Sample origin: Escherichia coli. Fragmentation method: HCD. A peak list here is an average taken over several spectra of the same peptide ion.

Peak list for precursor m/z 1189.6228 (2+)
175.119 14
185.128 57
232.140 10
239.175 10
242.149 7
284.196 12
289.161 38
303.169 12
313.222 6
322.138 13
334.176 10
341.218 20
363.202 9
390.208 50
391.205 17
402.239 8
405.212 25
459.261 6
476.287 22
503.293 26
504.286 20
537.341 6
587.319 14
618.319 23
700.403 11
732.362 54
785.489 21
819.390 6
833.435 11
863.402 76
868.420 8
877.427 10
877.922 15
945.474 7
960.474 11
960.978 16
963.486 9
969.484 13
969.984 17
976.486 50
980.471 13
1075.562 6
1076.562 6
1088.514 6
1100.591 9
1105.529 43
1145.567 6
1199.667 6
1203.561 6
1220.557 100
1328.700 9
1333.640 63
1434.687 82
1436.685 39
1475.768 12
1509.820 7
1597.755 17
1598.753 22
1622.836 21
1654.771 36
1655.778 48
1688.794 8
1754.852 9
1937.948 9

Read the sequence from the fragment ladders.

The precursor sits at m/z 1189.6228 with charge 2+, so the neutral mass is 2377.231 Da.

y-ion ladder, read starting at the C-terminus, from H2O plus a proton (19.018):
y1 175.119: +156.101 = R
y2 232.140: +57.021 = G
y3 289.161: +57.021 = G
y4 390.208: +101.047 = T
y5 503.293: +113.085 = L/I
y6 618.319: +115.026 = D
y7 732.362: +114.043 = N
y8 863.402: +131.040 = M
y9 976.486: +113.084 = L/I
y10 1105.529: +129.043 = E
y11 1220.557: +115.028 = D
y12 1333.640: +113.083 = L/I
y13 1434.687: +101.047 = T
y14 1597.755: +163.068 = Y
y15 1654.771: +57.016 = G
y ion 1937.948: +283.177 = a stretch that the mass alone does not identify
From the final y ion to the full peptide (MH+): 440.29 = a stretch that the mass alone does not identify

These steps get as far as [440.29][283.177]GYTLDELMNDLTGGR, leaving the gaps open. Leu and Ile weigh the same, so both are written L.

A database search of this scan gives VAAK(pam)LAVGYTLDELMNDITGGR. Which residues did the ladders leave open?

440.29 = VAAK(pam) (calculated 440.275)
283.177 = LAV (calculated 283.190)
Peptide mass: 2377.231 Da (calculated).

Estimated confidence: 99%
Fragment ions: 175.119 = y1, 185.128 = int LA, 232.140 = y2, 242.149 = b3, 284.196 = int LAV, 289.161 = y3, 313.222 = int K(pam)L, 322.138 = int GYT, 341.218 = int LAVG, 390.208 = y4, 391.205 = y4 M+1, 503.293 = y5, 537.341 = b5-NH3, 618.319 = y6, 732.362 = y7, 863.402 = y8, 868.420 = y16-H2O++, 877.427 = y16++, 877.922 = y16++ M+1, 960.474 = y18-H2O++, 960.978 = y18-NH3++, 969.484 = y18++, 969.984 = y18++ M+1, 976.486 = y9, 1105.529 = y10, 1220.557 = y11, 1333.640 = y12, 1434.687 = y13, 1597.755 = y14, 1598.753 = y14 M+1, 1654.771 = y15, 1655.778 = y15 M+1, 1937.948 = y18